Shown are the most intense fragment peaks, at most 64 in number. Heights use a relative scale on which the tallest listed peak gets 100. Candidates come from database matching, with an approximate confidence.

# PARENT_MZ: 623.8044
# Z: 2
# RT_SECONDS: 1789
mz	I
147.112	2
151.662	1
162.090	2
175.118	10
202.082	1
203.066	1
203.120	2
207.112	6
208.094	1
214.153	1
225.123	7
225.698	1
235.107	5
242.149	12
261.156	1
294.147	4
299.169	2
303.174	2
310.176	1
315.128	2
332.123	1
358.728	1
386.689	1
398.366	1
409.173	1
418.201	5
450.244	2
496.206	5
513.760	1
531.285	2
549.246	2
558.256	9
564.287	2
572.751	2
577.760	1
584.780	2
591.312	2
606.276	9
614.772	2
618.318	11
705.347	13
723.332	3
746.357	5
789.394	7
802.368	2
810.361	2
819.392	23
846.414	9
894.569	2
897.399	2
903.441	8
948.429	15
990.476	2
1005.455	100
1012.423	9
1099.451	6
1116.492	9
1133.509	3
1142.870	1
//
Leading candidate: LQGENSSLNER
How sure: firm, 99%
Modifications: none
Formula: C49H83N17O21
Bond coverage: 9 of 10
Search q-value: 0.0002
Measured neutral mass: 1245.594 Da
Order taken from the database: N9-E10
Peak identities: 175.118 -> y1; 418.201 -> y3; 531.285 -> y4; 618.318 -> y5; 705.347 -> y6; 819.392 -> y7; 948.429 -> y8; 1005.455 -> y9; 1133.509 -> y10; 242.149 -> b2; 299.169 -> b3; 802.368 -> y7-NH3; 1116.492 -> y10-NH3; 558.256 -> y10-H2O(2+); 225.123 -> b2-NH3; 214.153 -> a2; 202.082 -> internal-NS; 315.128 -> internal-QGE
Looks chimeric with: FSDSSVQSDM(ox)K, 2+, precursor 623.77. Ions: 147.112 -> y1; 235.107 -> b2; 294.147 -> y2; 409.173 -> y3; 496.206 -> y4; 723.332 -> y6; 810.361 -> y7; 1012.423 -> y9; 1099.451 -> y10

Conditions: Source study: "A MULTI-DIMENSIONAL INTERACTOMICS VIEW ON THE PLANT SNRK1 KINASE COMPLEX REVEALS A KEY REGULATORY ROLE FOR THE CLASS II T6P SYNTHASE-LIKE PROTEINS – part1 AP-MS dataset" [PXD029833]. organism=Arabidopsis thaliana. The digesting enzyme was trypsin.